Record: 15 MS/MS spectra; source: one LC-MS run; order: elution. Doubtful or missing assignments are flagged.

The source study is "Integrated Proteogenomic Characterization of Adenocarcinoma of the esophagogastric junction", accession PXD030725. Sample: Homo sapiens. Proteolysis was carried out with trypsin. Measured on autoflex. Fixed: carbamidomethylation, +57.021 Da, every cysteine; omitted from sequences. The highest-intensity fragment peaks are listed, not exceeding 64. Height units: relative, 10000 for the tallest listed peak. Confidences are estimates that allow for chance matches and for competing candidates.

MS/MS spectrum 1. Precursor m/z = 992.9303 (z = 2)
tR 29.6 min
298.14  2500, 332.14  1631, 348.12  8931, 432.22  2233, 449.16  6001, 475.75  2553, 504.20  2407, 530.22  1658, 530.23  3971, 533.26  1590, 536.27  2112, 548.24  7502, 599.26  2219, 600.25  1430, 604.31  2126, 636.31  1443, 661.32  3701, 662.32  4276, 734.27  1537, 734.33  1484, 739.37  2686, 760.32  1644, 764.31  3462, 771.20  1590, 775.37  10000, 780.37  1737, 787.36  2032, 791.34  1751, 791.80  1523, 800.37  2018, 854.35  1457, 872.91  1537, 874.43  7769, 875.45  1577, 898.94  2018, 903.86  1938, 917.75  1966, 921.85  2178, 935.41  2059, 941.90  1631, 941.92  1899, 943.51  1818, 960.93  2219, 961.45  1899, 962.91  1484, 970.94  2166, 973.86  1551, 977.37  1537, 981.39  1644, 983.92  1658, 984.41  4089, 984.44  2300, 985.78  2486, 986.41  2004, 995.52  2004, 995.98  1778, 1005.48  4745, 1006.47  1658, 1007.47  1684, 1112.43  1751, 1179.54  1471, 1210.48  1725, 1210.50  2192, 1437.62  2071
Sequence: M[Oxidation]AETVDTSEMVNGATEQR
Assignment confidence: near certain, 99%
Precursor error: -2.7 ppm
Intensity explained: 46%
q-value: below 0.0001
Protein: Spectrin beta chain, non-erythrocytic 1 (SPTBN1, Q01082)
Matched peaks:
348.12	b(3)+
432.22	y(3)+
449.16	b(4)+
530.23	b(5)-H2O+
548.24	b(5)+
599.26	b(6)-CH4SO+
604.31	y(5)+
661.32	y(6)+
764.31	b(7)+
775.37	y(7)+
874.43	y(8)+
960.93	precursor-CH4SO++
983.92	precursor-H2O++
984.41	precursor-NH3++
1005.48	y(9)+
1210.50	b(11)+
1437.62	y(13)+

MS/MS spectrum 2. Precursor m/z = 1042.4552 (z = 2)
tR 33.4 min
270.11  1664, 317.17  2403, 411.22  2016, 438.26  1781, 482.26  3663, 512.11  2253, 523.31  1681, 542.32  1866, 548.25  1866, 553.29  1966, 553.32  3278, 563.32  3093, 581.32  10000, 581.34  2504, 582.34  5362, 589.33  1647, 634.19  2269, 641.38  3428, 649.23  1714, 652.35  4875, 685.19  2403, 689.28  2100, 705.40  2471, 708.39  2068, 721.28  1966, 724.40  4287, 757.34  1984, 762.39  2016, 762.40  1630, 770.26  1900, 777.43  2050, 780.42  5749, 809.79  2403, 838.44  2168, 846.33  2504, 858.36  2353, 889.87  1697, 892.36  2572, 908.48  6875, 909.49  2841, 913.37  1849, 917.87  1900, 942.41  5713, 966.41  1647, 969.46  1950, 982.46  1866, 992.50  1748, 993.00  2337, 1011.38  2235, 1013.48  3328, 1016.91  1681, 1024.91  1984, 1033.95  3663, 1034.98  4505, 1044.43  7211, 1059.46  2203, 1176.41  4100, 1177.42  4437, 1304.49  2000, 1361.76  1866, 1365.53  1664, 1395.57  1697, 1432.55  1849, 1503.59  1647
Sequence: EAPALVAAGGAPEDDEEDDGR
Assignment confidence: very likely, 90%
Precursor error: -0.9 ppm
Intensity explained: 36%
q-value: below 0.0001
Protein: Protein DENND6A (DENND6A, Q8IWF6)
Matched peaks:
482.26	b(5)+
563.32	b(6)-H2O+
581.32	b(6)+
652.35	b(7)+
705.40	b(8)-H2O+
762.40	b(9)-H2O+
780.42	b(9)+
858.36	y(17)++
908.48	b(11)+
942.41	y(19)++
1033.95	precursor-NH3++
1176.41	y(10)+
1177.42	y(10)+ isotope
1304.49	y(12)+
1432.55	y(14)+
1503.59	y(15)+

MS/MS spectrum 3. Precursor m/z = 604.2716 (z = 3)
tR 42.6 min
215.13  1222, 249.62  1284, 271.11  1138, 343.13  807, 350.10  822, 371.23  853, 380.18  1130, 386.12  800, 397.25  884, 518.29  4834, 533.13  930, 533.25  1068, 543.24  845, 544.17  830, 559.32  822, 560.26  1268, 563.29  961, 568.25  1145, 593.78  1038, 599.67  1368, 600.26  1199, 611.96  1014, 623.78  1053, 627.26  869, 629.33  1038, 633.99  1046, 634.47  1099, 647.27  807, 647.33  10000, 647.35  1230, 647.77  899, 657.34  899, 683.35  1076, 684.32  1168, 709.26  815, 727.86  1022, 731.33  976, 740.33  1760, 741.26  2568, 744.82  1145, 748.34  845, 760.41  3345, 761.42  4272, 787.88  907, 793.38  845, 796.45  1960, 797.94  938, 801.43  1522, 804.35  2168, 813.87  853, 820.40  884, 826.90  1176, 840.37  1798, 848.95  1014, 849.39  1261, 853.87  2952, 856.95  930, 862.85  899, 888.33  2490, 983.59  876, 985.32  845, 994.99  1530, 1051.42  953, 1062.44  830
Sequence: NAEEHCFYIEETLR
Assignment confidence: very likely, 90%
Precursor error: -3.4 ppm
Intensity explained: 35%
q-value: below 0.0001
Protein: EMILIN-2 (EMILIN2, Q9BXX0)
Matched peaks:
518.29	y(4)+
629.33	y(5)-H2O+
647.27	b(10)++
647.33	y(5)+
684.32	y(10)++
740.33	y(11)-NH3++
741.26	b(6)+
760.41	y(6)+
804.35	y(12)-H2O++
840.37	y(13)-NH3++
888.33	b(7)+

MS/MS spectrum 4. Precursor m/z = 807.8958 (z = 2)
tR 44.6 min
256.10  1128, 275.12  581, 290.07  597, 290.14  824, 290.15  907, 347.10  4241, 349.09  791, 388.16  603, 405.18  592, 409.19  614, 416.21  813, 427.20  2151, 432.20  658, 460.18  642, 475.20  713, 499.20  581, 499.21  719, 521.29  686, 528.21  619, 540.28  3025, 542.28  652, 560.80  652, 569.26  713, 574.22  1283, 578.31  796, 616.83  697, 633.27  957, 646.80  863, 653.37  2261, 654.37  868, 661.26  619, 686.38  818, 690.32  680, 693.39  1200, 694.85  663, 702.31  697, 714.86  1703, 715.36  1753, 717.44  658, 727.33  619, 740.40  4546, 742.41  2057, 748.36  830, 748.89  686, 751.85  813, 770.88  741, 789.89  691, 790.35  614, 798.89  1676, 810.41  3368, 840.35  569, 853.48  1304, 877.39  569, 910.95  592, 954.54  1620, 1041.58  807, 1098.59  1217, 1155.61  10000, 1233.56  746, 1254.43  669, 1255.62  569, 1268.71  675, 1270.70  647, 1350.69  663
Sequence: GECLGGSTLSLLHDR
Assignment confidence: near certain, 99%
Precursor error: -3.8 ppm
Intensity explained: 57%
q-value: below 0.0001
Protein: Gamma-tubulin complex component 2 (TUBGCP2, Q9BSJ2)
Matched peaks:
290.14	y(2)+
347.10	b(3)+
388.16	int CLGG
409.19	y(3)-H2O+
427.20	y(3)+
460.18	b(4)+
499.20	b(5)-H2O+
521.29	y(9)++
540.28	y(4)+
574.22	b(6)+
578.31	y(11)++
653.37	y(5)+
661.26	b(7)+
714.86	y(13)++
715.36	y(13)++ isotope
740.40	y(6)+
770.88	y(14)-NH3++
798.89	precursor-H2O++
853.48	y(7)+
954.54	y(8)+
1041.58	y(9)+
1098.59	y(10)+
1155.61	y(11)+
1268.71	y(12)+

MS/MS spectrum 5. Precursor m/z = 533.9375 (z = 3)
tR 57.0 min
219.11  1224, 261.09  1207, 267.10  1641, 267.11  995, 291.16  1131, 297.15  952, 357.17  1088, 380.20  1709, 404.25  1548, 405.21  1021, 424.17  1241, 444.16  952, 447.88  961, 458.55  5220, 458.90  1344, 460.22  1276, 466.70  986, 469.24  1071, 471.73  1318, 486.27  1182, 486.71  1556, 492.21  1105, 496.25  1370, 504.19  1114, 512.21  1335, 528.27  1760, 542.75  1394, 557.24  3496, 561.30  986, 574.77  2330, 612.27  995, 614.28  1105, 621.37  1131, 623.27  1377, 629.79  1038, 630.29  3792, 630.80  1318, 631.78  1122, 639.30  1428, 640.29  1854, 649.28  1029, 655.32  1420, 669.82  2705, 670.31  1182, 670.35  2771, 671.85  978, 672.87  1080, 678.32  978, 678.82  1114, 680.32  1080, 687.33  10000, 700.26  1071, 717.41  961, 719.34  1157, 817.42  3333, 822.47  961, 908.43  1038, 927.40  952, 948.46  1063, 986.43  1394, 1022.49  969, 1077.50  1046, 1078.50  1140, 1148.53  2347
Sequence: LLPQAEMFEHLSGK
Assignment confidence: near certain, 99%
Precursor error: -13.7 ppm
Intensity explained: 42%
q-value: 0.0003
Protein: Microtubule-actin cross-linking factor 1, isoforms 1/2/3/4/5 (MACF1, Q9UPN3)
Matched peaks:
291.16	y(3)+
297.15	int PQA
404.25	y(4)+
458.55	y(12)+++
496.25	y(13)+++
528.27	precursor-NH3+++
574.77	y(10)++
629.79	y(11)-H2O++
630.29	y(11)-NH3++
670.35	y(6)+
678.32	y(12)-H2O++
678.82	y(12)-NH3++
687.33	y(12)++
817.42	y(7)+
948.46	y(8)+
1077.50	y(9)+
1078.50	y(9)+ isotope
1148.53	y(10)+

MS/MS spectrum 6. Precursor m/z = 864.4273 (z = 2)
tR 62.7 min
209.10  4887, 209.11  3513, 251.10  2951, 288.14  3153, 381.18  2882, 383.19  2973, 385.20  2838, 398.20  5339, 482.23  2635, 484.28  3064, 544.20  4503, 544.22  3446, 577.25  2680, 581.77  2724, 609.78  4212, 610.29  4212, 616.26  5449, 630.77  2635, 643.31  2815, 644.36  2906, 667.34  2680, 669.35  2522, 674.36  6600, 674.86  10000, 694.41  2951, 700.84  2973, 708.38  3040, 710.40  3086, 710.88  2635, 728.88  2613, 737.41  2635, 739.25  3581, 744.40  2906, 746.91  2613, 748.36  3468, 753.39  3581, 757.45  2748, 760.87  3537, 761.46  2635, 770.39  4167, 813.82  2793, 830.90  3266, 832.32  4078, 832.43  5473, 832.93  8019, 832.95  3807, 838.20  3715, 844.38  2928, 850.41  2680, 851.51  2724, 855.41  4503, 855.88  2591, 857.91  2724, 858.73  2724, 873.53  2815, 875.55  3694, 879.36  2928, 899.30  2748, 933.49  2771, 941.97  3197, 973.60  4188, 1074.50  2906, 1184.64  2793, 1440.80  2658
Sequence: AHM[Oxidation]GMFTELAILYSK
Assignment confidence: toss-up, 50%
Other candidates: AHMGM[Oxidation]FTELAILYSK - long shot, 35%
The site of the modification is ambiguous.
Matched peaks under the best match:
209.10	b(2)+
544.20	b(5)+
609.78	b(11)++
610.29	b(11)++ isotope
694.41	y(6)+
855.41	precursor-H2O++
1184.64	y(10)+

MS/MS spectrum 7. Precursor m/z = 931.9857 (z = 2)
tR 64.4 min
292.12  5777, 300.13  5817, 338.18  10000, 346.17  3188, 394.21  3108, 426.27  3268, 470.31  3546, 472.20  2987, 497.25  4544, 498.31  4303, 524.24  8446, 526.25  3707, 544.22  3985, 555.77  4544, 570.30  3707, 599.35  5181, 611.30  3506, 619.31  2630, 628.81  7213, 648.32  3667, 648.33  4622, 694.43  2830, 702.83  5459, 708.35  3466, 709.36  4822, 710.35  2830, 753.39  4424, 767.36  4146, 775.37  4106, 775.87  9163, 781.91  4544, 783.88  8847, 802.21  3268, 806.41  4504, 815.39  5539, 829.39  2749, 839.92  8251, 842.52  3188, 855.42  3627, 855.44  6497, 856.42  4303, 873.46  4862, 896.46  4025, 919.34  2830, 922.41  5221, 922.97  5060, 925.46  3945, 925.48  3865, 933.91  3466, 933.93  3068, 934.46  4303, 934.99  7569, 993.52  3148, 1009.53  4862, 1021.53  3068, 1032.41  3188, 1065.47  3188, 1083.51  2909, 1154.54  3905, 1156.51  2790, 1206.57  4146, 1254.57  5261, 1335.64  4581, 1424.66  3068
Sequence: ALIQLATCHFALGEYR
Assignment confidence: likely, 70%
Other candidates: LEEQIRWYRQTGAGR - long shot, 10%
The fragments do not clearly separate these candidates.
Matched peaks under the best match:
338.18	y(2)+
426.27	b(4)+
524.24	y(4)+
619.31	y(5)-H2O+
710.35	y(12)-H2O++
839.92	y(14)++
855.44	y(7)+
896.46	y(15)++
922.97	precursor-H2O++

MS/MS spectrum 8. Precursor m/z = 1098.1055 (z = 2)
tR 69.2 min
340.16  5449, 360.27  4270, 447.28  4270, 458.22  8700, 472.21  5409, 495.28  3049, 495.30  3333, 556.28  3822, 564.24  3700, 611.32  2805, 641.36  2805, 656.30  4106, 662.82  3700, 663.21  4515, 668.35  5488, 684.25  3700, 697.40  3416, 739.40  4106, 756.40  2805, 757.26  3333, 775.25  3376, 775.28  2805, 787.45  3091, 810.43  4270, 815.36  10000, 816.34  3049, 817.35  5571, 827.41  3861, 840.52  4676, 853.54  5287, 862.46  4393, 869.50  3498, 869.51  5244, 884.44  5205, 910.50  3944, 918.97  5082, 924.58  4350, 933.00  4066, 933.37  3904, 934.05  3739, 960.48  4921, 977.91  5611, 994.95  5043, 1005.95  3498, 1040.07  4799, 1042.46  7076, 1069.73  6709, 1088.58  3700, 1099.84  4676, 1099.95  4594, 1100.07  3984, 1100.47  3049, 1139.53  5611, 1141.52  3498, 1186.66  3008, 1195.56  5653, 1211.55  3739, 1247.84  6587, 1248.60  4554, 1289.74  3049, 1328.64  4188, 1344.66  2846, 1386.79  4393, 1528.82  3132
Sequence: [Acetyl]-ASEKPLAAVTCTAPVNIAVIK
Assignment confidence: very likely, 85%
Other candidates: ASEK[Acetyl]PLAAVTCTAPVNIAVIK - long shot, 5%
The site of the modification is ambiguous.
Precursor error: -3.0 ppm
Intensity explained: 16%
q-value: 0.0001
Protein: Diphosphomevalonate decarboxylase (MVD, P53602)
Matched peaks under the best match:
458.22	b(4)+
662.82	b(13)-H2O++
668.35	b(6)+
739.40	b(7)+
810.43	b(8)+
853.54	y(8)+
869.50	y(17)++
918.97	b(18)++
924.58	y(9)+

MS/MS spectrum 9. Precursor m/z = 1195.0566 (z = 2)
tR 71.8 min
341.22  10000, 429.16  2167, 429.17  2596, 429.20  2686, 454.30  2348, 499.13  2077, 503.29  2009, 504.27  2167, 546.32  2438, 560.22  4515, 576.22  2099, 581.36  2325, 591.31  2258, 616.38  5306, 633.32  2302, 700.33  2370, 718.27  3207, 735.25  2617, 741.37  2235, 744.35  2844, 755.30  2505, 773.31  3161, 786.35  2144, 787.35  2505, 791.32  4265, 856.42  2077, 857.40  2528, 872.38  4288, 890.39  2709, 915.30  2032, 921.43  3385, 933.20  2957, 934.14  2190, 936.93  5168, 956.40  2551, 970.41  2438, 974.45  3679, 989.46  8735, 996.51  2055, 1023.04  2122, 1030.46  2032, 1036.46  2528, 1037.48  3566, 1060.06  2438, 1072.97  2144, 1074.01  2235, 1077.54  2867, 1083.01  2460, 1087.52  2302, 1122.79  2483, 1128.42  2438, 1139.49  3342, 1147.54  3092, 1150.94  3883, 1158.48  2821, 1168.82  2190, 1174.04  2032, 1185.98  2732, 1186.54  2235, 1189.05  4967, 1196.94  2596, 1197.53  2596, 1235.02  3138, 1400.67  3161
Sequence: TSETEGWVVSSESCSFLSIGAR
Assignment confidence: very likely, 90%
Precursor error: +3.5 ppm
Intensity explained: 17%
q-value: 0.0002
Protein: Amidophosphoribosyltransferase (PPAT, Q06203)
Matched peaks:
503.29	y(5)+
616.38	y(6)+
773.31	b(7)-H2O+
791.32	b(7)+
872.38	b(8)-H2O+
890.39	b(8)+
989.46	b(9)+
1186.54	precursor-NH3++

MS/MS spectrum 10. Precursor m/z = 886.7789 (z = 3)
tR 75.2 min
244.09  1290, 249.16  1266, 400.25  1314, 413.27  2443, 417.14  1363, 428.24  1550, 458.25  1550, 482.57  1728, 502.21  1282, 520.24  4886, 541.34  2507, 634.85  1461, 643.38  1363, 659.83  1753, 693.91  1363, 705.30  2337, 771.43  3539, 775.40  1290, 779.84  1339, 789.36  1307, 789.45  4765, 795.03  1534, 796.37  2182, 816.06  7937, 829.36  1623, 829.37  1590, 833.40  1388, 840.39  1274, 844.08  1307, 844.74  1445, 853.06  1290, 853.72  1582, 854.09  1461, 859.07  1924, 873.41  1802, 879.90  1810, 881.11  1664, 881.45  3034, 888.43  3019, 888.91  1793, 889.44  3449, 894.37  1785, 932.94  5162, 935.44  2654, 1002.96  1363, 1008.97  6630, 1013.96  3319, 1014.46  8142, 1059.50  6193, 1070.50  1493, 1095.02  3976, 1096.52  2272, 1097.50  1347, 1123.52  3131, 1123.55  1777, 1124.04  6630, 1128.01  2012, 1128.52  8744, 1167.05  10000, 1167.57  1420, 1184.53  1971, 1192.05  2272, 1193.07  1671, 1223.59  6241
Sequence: VLLSGATFLVTFGNSEKPETMTCR
Assignment confidence: very likely, 90%
Precursor error: -1.7 ppm
Intensity explained: 40%
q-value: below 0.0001
Protein: Zinc finger FYVE domain-containing protein 21 (ZFYVE21, Q9BQ24)
Matched peaks:
413.27	b(4)+
541.34	b(6)+
705.30	y(12)++
771.43	b(8)-H2O+
789.45	b(8)+
816.06	y(22)+++
829.37	y(14)++
881.11	precursor-NH3+++
881.45	precursor-NH3+++ isotope
894.37	y(7)+
935.44	y(16)++
1008.97	y(17)++
1059.50	y(18)++
1095.02	y(19)++
1123.52	y(20)++
1167.05	y(21)++
1223.59	y(22)++

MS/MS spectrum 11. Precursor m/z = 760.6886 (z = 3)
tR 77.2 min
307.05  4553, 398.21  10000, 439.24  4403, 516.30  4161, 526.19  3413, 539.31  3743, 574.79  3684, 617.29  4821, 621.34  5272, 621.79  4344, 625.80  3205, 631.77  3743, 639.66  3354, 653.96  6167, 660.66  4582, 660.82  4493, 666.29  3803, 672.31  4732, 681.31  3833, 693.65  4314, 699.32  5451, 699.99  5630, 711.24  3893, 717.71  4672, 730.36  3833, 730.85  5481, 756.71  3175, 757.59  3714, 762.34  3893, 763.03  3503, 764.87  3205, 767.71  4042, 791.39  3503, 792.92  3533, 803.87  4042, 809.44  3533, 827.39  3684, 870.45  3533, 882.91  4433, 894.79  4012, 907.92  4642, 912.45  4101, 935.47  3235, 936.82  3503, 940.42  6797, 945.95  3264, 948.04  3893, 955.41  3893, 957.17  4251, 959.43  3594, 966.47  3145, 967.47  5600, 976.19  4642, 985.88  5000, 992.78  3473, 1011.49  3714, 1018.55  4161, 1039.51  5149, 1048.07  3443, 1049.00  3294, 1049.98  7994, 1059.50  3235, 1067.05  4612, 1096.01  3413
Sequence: LAWM[Oxidation]GTWEHLVSTGFNQMR
Assignment confidence: toss-up, 60%
Matched peaks:
699.32	y(17)+++
764.87	b(13)++
940.42	y(8)+
1039.51	y(9)+

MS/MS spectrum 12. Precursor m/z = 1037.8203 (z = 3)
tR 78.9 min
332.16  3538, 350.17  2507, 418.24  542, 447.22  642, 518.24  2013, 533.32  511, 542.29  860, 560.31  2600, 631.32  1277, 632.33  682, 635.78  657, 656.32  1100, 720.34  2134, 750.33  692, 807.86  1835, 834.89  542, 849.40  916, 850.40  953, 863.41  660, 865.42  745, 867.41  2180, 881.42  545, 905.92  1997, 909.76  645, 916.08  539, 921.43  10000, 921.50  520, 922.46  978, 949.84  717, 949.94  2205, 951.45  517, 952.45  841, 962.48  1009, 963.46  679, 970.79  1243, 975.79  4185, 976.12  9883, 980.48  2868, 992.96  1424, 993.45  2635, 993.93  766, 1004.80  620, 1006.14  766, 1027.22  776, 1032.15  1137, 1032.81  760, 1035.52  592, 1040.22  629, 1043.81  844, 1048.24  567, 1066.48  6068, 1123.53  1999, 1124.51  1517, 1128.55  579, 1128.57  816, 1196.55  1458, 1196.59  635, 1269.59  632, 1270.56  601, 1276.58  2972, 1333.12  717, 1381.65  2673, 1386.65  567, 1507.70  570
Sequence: VSYPLCFIFSSPVGCKPEQQMMYAGSK
Assignment confidence: very likely, 90%
Precursor error: +0.5 ppm
Intensity explained: 69%
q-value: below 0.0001
Matched peaks:
332.16	b(3)-H2O+
350.17	b(3)+
447.22	b(4)+
518.24	int PLCF
542.29	b(5)-H2O+
560.31	b(5)+
656.32	y(6)+
720.34	b(6)+
807.86	y(14)++
849.40	b(7)-H2O+
850.40	b(7)-H2O+ isotope
867.41	b(7)+
905.92	y(16)++
921.43	y(24)+++
962.48	b(8)-H2O+
975.79	y(25)+++
976.12	y(25)+++ isotope
980.48	b(8)+
992.96	y(18)++
1004.80	y(26)+++
1032.15	precursor-NH3+++
1066.48	y(19)++
1196.55	y(21)++
1196.59	b(10)-H2O+
1276.58	y(22)++
1333.12	y(23)++
1381.65	y(24)++

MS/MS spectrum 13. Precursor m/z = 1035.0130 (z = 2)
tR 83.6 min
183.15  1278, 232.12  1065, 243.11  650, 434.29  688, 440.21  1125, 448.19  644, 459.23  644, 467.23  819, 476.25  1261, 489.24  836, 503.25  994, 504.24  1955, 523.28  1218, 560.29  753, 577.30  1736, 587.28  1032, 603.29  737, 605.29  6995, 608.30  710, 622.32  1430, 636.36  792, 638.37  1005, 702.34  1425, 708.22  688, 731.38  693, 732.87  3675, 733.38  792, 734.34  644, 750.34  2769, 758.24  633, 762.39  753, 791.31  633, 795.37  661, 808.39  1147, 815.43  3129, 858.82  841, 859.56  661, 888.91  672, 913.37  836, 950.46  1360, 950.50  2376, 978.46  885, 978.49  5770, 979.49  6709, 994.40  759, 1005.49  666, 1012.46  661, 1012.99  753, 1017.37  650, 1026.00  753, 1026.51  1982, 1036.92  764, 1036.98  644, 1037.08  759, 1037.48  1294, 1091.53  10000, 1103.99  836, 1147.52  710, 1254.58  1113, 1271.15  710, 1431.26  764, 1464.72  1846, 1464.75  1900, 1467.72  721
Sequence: GLGEFTPLYPMLFGGGQER
Assignment confidence: very likely, 90%
Precursor error: +1.3 ppm
Intensity explained: 59%
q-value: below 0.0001
Protein: Selenocysteine lyase (SCLY, Q96I15)
Matched peaks:
243.11	int GGQ
489.24	y(4)+
504.24	b(5)+
577.30	a(6)+
587.28	b(6)-H2O+
603.29	y(6)+
605.29	b(6)+
702.34	b(7)+
732.87	y(13)++
750.34	y(7)+
815.43	b(8)+
950.50	a(9)+
978.49	b(9)+
979.49	b(9)+ isotope
1026.00	precursor-H2O++
1026.51	precursor-NH3++
1091.53	y(10)+
1254.58	y(11)+
1464.72	y(13)+

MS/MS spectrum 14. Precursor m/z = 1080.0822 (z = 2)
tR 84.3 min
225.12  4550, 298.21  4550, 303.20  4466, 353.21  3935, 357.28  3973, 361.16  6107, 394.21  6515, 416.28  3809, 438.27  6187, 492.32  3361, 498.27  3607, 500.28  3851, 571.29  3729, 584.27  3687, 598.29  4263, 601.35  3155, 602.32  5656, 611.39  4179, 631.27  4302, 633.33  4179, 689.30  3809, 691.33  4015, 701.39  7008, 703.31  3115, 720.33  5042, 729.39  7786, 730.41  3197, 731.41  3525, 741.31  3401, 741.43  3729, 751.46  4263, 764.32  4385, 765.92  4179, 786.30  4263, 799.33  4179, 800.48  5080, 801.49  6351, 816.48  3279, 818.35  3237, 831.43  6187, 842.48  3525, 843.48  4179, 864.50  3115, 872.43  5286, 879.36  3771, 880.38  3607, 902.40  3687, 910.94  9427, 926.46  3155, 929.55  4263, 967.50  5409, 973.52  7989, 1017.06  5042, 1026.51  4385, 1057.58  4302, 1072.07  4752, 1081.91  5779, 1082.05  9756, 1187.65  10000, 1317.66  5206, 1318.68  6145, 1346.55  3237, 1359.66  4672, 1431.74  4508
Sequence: ILLCTGAIMEEQAAELLGVK
Assignment confidence: very likely, 90%
Precursor error: +5.6 ppm
Intensity explained: 22%
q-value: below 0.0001
Protein: EEF1A lysine methyltransferase 1 (EEF1AKMT1, Q8WVE0)
Matched peaks:
303.20	y(3)+
416.28	y(4)+
500.28	b(4)+
601.35	b(5)+
701.39	a(7)+
729.39	b(7)+
800.48	y(8)+
842.48	b(8)+
973.52	b(9)+
1057.58	y(10)+
1317.66	y(12)+
1318.68	y(12)+ isotope
1359.66	b(12)+

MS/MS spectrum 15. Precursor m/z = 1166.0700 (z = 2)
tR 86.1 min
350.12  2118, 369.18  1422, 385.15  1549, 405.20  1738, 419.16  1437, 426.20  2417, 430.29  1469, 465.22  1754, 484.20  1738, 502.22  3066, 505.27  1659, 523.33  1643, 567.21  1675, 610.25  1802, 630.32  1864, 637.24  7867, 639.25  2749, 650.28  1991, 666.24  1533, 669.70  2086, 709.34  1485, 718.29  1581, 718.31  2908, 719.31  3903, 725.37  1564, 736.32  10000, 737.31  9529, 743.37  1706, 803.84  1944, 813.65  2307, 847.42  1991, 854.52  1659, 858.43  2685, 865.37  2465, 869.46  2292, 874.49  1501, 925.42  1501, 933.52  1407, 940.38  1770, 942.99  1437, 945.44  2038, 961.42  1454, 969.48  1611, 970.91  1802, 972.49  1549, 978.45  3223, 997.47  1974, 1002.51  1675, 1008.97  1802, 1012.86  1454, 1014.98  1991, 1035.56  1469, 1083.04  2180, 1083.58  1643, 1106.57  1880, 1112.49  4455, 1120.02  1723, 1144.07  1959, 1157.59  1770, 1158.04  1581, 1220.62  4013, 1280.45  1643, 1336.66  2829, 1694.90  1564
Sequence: ESSFDAVFLDPFDTCGLIVAK
Assignment confidence: toss-up, 60%
Matched peaks:
637.24	b(6)+
718.31	b(7)-H2O+
736.32	b(7)+
865.37	b(8)-H2O+
978.45	b(9)-H2O+
1106.57	y(10)-NH3+
1220.62	y(11)+
1694.90	y(15)+